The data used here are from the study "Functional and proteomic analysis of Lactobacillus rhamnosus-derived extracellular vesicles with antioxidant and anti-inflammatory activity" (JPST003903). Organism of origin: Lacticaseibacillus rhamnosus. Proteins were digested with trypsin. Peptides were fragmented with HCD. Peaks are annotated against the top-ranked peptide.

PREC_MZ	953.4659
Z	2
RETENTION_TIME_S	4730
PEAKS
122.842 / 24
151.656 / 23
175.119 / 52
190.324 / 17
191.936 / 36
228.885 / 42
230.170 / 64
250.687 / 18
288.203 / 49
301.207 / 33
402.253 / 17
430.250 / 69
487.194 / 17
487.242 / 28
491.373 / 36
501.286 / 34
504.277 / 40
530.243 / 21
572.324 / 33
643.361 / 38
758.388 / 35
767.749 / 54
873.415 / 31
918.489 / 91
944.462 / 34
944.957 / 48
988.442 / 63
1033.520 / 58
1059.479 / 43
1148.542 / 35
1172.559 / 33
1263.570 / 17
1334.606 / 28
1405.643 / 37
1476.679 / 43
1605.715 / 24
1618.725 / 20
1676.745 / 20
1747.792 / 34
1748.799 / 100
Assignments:
y1 175.119
y2 288.203
y4 504.277
y8 918.489
y9 1033.520
y10 1148.542
y11 1263.570
y12 1334.606
y13 1405.643
y14 1476.679
y15 1605.715
b1 301.207
b2 430.250
b3 501.286
b4 572.324
b5 643.361
b6 758.388
b7 873.415
b8 988.442
b9 1059.479
b10 1172.559
b14 1618.725
a2 402.253
precursor-H2O^2+ 944.462
precursor-NH3^2+ 944.957
tag ion 230.170
Proposed sequence: [+229.1629]-AEAAADDDAITESELR
Probability: 0.99
PTMs: a TMT 6/10/11-plex tag on the N-terminus; Molecular formula: C75[13C]4H129N20[15N]O33; Theoretical neutral mass: 1904.9166 Da; Backbone bonds with an ion: 13 of 15; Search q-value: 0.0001; Neutral mass: 1904.917 Da